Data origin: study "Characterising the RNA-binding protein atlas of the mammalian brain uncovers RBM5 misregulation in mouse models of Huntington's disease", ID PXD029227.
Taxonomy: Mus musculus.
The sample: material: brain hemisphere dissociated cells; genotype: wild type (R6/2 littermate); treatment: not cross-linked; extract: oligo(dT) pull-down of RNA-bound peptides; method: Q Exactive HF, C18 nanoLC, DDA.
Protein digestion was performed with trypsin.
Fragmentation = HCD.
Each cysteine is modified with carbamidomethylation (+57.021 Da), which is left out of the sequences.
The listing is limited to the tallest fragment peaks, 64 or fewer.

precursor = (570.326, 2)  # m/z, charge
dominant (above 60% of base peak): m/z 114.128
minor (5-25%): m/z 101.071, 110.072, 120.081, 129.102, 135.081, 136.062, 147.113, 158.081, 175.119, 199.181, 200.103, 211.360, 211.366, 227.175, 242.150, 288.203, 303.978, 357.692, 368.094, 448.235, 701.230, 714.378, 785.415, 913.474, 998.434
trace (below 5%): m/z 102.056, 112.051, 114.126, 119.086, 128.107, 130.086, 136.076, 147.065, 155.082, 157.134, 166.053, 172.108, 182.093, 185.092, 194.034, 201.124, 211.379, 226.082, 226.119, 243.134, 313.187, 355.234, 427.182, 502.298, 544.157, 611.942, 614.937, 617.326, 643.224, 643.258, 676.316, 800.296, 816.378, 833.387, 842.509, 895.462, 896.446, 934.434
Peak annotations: 101.071 is Q immonium; 175.119 is y1; 199.181 is a2; 227.175 is b2; 288.203 is y2; 313.187 is internal LQA; 355.234 is b3; 357.692 is y6^2; 427.182 is internal PDVD; 448.235 is y8-H2O^2; 502.298 is y4; 617.326 is y5; 714.378 is y6; 785.415 is y7; 895.462 is y8-H2O; 896.446 is y8-NH3; 913.474 is y8
Assignment: LLQAPDVDLR, probability 99%
Modified residues: none | Molecular formula: C50H86N14O16 | Share of listed intensity explained: 34% | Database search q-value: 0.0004